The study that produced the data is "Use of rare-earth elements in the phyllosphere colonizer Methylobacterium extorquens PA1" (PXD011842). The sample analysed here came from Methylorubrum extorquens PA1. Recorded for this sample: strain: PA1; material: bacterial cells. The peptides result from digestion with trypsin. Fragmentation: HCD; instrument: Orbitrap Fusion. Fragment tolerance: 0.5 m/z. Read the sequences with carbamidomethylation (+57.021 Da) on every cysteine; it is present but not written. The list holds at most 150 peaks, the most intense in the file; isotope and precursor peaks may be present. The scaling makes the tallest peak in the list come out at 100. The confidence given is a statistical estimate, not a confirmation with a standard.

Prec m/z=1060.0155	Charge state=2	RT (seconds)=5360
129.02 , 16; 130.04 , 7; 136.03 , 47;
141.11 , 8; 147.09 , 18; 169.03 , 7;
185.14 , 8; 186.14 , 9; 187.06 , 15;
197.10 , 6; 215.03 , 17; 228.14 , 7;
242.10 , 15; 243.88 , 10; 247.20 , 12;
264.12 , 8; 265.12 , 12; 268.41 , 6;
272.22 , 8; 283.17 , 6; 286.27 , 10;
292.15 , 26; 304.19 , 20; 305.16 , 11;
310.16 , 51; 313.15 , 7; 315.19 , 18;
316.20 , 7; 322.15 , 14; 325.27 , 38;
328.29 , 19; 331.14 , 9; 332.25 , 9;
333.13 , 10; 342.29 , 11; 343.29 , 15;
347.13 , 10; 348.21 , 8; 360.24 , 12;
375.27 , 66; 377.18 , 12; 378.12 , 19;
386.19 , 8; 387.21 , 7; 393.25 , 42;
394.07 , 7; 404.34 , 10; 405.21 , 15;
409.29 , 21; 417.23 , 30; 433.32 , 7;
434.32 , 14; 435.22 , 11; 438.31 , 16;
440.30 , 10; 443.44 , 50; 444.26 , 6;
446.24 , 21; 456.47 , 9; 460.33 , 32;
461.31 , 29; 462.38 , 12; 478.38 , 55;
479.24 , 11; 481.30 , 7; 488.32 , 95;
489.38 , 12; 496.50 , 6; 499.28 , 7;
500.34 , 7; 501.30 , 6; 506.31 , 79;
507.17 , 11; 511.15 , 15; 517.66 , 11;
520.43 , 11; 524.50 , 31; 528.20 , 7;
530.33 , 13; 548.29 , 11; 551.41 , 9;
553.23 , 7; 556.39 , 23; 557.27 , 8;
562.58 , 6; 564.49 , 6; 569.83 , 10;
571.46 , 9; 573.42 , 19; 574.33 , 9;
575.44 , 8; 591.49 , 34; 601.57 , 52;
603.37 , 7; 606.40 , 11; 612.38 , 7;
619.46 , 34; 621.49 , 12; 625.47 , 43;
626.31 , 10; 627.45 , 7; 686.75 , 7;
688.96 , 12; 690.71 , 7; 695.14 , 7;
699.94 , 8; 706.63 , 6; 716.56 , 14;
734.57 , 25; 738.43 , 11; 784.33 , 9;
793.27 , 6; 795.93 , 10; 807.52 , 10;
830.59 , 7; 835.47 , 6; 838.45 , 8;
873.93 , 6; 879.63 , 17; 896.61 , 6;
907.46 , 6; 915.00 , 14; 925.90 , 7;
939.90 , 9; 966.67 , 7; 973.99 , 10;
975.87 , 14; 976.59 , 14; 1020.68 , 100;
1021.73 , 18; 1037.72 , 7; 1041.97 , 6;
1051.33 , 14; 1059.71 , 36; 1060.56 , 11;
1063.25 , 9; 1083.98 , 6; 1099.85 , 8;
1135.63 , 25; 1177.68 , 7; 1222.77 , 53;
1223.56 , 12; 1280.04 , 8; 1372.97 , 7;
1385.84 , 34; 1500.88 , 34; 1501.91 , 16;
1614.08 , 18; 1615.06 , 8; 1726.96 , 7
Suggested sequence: AGYTLLDYSDPNALTDVYK
Posterior probability: 99%
Molecular formula: C96H143N21O33
Calculated mass: 2118.0157 Da
Explained intensity: 49%
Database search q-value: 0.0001
Species: Methylorubrum extorquens
Residues whose order the peaks leave open: A1-G2, P11-A13
Fragment annotation:
y1 147.09
y2 310.16
y3 409.29
y4 524.50
y5 625.47
y6 738.43
y9 1020.68
y9^2+ 511.15
y10 1135.63
y11 1222.77
y12 1385.84
y13 1500.88
y14 1614.08
y14^2+ 807.52
y15 1726.96
b2 129.02
b3 292.15
b4 393.25
b5 506.31
b6 619.46
b7 734.57
b4-H2O 375.27
b5-H2O 488.32
b6-H2O 601.57
b7-H2O 716.56
b8-H2O 879.63
b9-H2O 966.67
a3 264.12
a5 478.38
a6 591.49
a7 706.63
precursor-H2O^2+ 1051.33
imm(Y) 136.03
b4 isotope 394.07
b5-H2O isotope 489.38
b5 isotope 507.17
y5 isotope 626.31
y9 isotope 1021.73
y13 isotope 1501.91
y14 isotope 1615.06